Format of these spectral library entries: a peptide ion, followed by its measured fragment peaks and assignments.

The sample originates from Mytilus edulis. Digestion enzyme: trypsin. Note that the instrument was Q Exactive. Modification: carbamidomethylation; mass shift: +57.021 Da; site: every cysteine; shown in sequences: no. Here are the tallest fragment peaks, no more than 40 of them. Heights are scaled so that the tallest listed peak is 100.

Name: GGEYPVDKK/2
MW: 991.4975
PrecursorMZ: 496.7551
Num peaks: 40
70.066 27 Imm-P
72.081 15 Imm-V
74.061 13
84.045 24 Imm-E-H2O
84.081 69 Imm-K-NH3
86.097 27
87.056 13 a2
102.055 57 Imm-E
110.071 96
115.050 46 b2
129.102 77 y1-H2O
130.050 14
130.086 24 y1-NH3
136.076 80 Imm-Y
147.113 40 y1
169.133 9 internal-PV-CO
175.119 16
197.129 11 internal-PV
216.098 11 a3
223.155 43
226.118 14
244.093 53 b3
244.129 21 internal-DK
247.107 11
251.150 32
262.139 10
265.117 11
275.207 36 y2
293.681 14 y5++
304.177 9
312.154 23 internal-PVD
319.161 11
390.235 21 y3
397.145 11
417.686 11
440.252 19 internal-PVDK
586.355 100 y5
741.340 24
749.420 20 y6
854.417 12
Match confidence: 0.99

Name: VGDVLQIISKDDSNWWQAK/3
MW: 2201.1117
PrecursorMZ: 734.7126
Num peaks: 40
159.091 38 Imm-W
173.128 15
187.107 18
201.123 19 y2-NH3
214.154 14 internal-LQ-CO
218.149 16 y2
242.149 52 internal-LQ
248.160 17
272.124 100 b3
329.182 20 y3-NH3
341.217 15 internal-VLQ
343.197 32
355.233 22 internal-LQI
385.206 20 internal-GDVL
513.264 18
532.287 24 y4
533.283 19
628.338 22
672.383 29
682.812 15 y11++
685.342 14
718.366 18 y5
722.399 20
849.954 15
850.946 16
851.411 15 y14-NH3++
858.346 16
906.502 14
916.470 27 y15++
919.444 22 y7
968.968 15
1016.506 32
1034.474 18 y8
1052.027 23 y18++
1052.543 29
1149.490 42 y9
1277.592 16 y10
1364.616 57 y11
1477.700 38 y12
1590.794 15 y13
Match confidence: 0.99

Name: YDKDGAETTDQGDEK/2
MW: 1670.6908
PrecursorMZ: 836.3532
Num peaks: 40
129.102 93 y1-H2O
136.076 19 Imm-Y
175.118 8
226.117 13
240.133 8
244.128 32 internal-DK
258.144 28 y2-H2O
274.156 8
276.155 29 y2
358.149 41
391.182 8 y3
430.226 7
448.204 13 y4
457.218 7
458.221 11
522.219 35 b4
559.262 26
576.263 36 y5
650.280 9 b6
672.295 7
690.313 8
691.291 20 y6
697.310 25 y13++
712.531 23
755.537 6
772.394 100
779.308 9 b7
792.333 21 y7
797.459 9
818.407 17
819.367 7
893.386 32 y8
1022.424 32 y9
1048.422 8
1093.464 20 y10
1096.443 11 b10
1150.478 63 y11
1247.499 10 y12-H2O
1265.504 66 y12
1396.559 11 b13
Match confidence: 0.99

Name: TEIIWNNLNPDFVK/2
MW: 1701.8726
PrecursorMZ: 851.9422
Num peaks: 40
120.080 27 Imm-F
129.102 19 y1-H2O
130.086 12 y1-NH3
136.076 39
147.112 20 y1
159.091 15 Imm-W
199.180 8
201.123 14
203.102 26 a2
213.086 14 b2-H2O
215.138 7
229.117 7
231.097 100 b2
265.117 16
293.112 34
318.180 7
344.181 61 b3
360.155 12 internal-PDF
392.180 7
393.248 14 y3
459.227 7
592.289 7
605.327 61 y5
714.383 7
719.370 22 y6
811.438 23
868.462 14
914.497 62
946.489 14 y8
957.481 40
1043.523 17
1060.539 28 y9
1072.499 14
1132.567 14
1145.522 7
1156.620 13
1185.593 7
1246.623 45 y10
1271.641 33
1359.686 17
Match confidence: 0.99

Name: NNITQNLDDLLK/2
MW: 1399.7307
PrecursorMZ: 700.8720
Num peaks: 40
110.071 13
120.081 41
129.102 31 y1-H2O
130.086 13 y1-NH3
136.075 37
143.118 10
147.112 19 y1
175.118 19
184.071 31
195.039 11
197.128 9 internal-IT-H2O
200.139 9 internal-NI-CO
201.098 13 a2
201.123 10
212.066 37 b2-NH3
215.138 21 internal-IT
228.133 10 internal-NI
229.093 100 b2
230.114 10 internal-TQ
260.196 14 y2
297.155 10
325.150 10 b3-NH3
342.176 21 b3
344.149 9
373.280 11 y3
457.233 9
488.311 15 y4
502.297 13
569.218 9
603.336 13 y5
716.413 11 y6
730.413 20
803.418 23
829.482 15
830.462 28 y7
941.495 16 y8-NH3
958.530 13 y8
966.478 16
1059.565 73 y9
1172.636 16 y10
Match confidence: 0.99

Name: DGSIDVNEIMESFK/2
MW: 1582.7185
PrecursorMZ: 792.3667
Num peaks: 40
120.081 31 Imm-F
129.102 23 y1-H2O
130.086 8 y1-NH3
136.075 20
147.112 20 y1
173.055 27 b2
173.128 23 internal-SI-CO
183.149 9
187.108 13
201.123 18 internal-SI
214.082 8
229.117 20 internal-ID
232.093 18 a3
242.077 41 b3-H2O
244.092 22 internal-NE
260.087 70 b3
294.180 20 y2
327.165 19
355.159 19 b4-H2O
357.176 23 internal-NEI
381.212 51 y3
458.187 23 internal-DVNE
470.186 14 b5-H2O
488.198 18 b5
492.244 9 y4-H2O
510.254 37 y4
571.270 14
641.295 68 y5
678.388 8
702.311 8
754.379 44 y6
862.513 23
883.424 28 y7
942.456 16
997.466 92 y8
1096.534 49 y9
1194.540 8 y10-NH3
1211.555 100 y10
1324.652 15 y11
1347.743 9
Match confidence: 0.99